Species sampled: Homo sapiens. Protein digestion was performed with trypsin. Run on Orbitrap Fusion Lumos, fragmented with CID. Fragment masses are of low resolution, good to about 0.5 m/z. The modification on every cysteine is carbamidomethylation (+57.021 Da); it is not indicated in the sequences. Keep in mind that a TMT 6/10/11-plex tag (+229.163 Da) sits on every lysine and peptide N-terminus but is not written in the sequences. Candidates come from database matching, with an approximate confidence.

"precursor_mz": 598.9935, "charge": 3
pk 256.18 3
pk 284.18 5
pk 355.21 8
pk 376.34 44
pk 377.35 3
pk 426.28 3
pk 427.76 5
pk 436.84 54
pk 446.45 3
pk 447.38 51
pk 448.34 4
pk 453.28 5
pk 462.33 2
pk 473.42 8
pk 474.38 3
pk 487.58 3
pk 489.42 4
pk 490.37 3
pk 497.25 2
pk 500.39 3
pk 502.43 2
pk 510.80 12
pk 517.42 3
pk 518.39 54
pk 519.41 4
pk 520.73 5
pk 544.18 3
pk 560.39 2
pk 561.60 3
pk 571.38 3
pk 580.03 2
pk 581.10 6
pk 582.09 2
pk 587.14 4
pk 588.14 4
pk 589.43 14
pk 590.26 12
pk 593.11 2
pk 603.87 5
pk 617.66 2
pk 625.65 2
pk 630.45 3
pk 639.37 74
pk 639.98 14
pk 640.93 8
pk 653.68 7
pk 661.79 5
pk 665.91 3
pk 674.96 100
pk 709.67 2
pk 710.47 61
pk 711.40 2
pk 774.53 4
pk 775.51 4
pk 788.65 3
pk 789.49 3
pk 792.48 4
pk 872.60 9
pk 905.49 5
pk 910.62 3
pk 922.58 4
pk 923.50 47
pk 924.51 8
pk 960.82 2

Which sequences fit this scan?
1. WTSTSMPWAAAK: near certain, 99%

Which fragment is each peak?
674.96 b10^2+, 639.37 b9^2+, 710.47 b11^2+, 436.84 y6^2+, 518.39 y3, 447.38 y2, 923.50 b6, 376.34 y1, 639.98 y10^2+, 589.43 y4, 510.80 b7^2+, 872.60 y6, 924.51 b6 isotope, 603.87 b8^2+, 905.49 b6-H2O, 519.41 y3 isotope, 448.34 y2 isotope, 489.42 a2, 792.48 b5, 377.35 y1 isotope, 571.38 y4-H2O, 517.42 b2

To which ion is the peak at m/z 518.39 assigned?
Ion: y3. m/z: 518.39. Corresponds to the last 3 residues (AAK), charge 1+.

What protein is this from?
Isoaspartyl peptidase/L-asparaginase (ASRGL1, Q7L266), residues 278 to 289.

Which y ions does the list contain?
y1, y2, y3, y4, y6 and y10.